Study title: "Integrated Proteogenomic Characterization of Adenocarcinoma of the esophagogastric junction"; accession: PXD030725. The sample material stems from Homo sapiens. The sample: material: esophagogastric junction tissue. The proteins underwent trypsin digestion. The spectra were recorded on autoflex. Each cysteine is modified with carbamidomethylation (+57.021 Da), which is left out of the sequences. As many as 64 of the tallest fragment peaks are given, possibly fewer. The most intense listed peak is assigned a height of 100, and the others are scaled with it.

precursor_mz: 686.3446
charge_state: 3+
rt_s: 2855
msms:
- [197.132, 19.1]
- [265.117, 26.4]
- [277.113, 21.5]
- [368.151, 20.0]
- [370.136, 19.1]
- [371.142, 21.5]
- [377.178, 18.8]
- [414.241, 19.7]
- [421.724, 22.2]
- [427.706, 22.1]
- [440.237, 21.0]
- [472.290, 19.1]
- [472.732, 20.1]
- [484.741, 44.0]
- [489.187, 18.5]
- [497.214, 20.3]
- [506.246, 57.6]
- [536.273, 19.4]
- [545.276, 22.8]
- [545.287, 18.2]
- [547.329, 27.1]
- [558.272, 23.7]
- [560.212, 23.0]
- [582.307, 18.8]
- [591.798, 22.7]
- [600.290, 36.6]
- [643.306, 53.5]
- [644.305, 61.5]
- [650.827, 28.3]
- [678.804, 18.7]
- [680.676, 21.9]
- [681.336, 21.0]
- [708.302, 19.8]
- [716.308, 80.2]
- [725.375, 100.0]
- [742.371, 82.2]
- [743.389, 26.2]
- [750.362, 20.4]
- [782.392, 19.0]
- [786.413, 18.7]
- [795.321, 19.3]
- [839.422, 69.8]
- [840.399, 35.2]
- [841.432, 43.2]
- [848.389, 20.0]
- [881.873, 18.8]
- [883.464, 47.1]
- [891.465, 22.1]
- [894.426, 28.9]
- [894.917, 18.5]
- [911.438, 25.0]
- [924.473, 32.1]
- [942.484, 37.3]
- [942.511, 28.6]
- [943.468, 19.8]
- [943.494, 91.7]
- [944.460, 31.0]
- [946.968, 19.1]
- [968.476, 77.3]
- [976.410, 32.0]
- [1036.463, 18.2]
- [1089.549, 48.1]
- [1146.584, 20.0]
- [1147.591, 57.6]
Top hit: LRPPTCWGFTVVHETEK 99%
Mods: only the fixed ones | Chemical formula: C93H141N25O26S | Intensity explained: 42% | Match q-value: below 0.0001 | Source protein: Arf-GAP with Rho-GAP domain, ANK repeat and PH domain-containing protein 1 (ARAP1, Q96P48) | Residues the ladder does not order: L1-R2, P3-C6, E14-K17
Fragment annotation: 506.246 is y4 | 643.306 is y5 | 742.371 is y6 | 841.432 is y7 | 942.484 is y8 | 1089.549 is y9 | 545.287 is y9++ | 1146.584 is y10 | 894.426 is y15++ | 725.375 is b6 | 911.438 is b7 | 968.476 is b8 | 484.741 is b8++ | 558.272 is b9++ | 924.473 is y8-H2O | 536.273 is y9-H2O++ | 547.329 is b5-H2O | 600.290 is b10-NH3++ | 946.968 is b16-H2O++ | 883.464 is a7 | 680.676 is parent-NH3+++